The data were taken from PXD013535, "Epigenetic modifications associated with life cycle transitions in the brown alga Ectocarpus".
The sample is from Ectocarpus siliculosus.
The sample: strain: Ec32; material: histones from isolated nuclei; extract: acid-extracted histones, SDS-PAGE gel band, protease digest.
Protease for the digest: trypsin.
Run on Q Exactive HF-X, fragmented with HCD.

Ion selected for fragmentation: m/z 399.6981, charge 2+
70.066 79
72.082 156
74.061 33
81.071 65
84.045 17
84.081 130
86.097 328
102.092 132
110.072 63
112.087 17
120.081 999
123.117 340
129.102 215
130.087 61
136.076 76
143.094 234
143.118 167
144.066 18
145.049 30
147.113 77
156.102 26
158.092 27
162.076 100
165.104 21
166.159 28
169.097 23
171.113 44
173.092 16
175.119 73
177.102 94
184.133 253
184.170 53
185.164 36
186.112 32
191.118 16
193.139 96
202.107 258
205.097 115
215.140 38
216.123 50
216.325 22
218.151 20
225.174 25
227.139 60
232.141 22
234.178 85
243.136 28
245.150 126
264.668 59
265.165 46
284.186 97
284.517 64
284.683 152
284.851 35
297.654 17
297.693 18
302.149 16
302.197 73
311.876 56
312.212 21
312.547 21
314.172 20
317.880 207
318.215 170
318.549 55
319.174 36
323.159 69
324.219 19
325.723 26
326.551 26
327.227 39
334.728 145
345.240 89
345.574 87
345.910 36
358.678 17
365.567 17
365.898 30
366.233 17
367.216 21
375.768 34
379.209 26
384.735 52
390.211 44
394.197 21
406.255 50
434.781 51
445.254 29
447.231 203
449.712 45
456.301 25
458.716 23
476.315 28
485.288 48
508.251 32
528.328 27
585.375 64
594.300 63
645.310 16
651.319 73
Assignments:
ion	m/z
y1 +R	175.119
y2 +G	232.141
y3 +S	319.174
y4 +A	390.211
y5 +G	447.231
y6 +F	594.300
y6++	297.654
y7 +G	651.319
b2 +FG	205.097
y1-NH3	158.092
y3-NH3	302.149
a2	177.102
imm. R-NH3	112.087
imm. F	120.081
Putative peptide: FGFGASGR, confident
Mods: none
Chemical formula: C36H51N11O10
Monoisotopic mass: 797.3820 Da
Precursor error: -0.5 ppm
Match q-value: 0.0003
Protein match: Haem-binding uptake Tiki superfamily ChaN domain-containing protein (Esi_0088_0046, D7G8B6)
Measured neutral mass: 797.382 Da
Order taken from the database: none